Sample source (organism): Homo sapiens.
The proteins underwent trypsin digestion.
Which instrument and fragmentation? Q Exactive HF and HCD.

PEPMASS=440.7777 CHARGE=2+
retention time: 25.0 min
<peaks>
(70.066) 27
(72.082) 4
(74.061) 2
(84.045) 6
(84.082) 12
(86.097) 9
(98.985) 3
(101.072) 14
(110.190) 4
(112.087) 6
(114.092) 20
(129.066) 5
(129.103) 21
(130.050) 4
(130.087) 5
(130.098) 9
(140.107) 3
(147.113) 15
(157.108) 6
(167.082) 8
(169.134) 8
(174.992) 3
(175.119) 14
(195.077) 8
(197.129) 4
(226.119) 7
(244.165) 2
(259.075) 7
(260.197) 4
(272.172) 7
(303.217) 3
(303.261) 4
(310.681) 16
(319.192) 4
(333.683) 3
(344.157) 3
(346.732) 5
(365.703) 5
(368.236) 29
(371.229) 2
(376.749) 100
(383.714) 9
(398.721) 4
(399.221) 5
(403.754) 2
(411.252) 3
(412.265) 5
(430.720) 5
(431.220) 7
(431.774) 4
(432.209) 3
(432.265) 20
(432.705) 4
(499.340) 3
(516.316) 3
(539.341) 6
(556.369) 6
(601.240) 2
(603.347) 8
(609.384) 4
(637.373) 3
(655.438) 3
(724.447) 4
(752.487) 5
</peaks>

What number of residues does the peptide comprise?
Peptide length = 8 residues.

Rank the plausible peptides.
GAPVKRPR (99%)

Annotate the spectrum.
70.066: Imm-P
72.082: Imm-V
84.082: Imm-K-NH3
101.072: a2
112.087: Imm-R-NH3
129.066: b2
157.108: y1-H2O
169.134: PV-CO internal
175.119: y1
197.129: PV internal
226.119: b3
272.172: y2
368.236: y6-NH3²⁺
376.749: y6²⁺
403.754: y7-NH3²⁺
412.265: y7²⁺
431.774: p-H2O²⁺
432.265: p-NH3²⁺
539.341: y4-NH3
556.369: y4
609.384: b6
655.438: y5
752.487: y6

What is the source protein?
Active regulator of SIRT1 (RPS19BP1, Q86WX3), residues 30 to 37.

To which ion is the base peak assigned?
m/z: 376.749 | Ion: y6²⁺ | Description: the last 6 residues (PVKRPR), charge 2+

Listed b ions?
b2, b3 and b6.

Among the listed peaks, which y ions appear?
y1, y2, y4, y5, y6 and y7.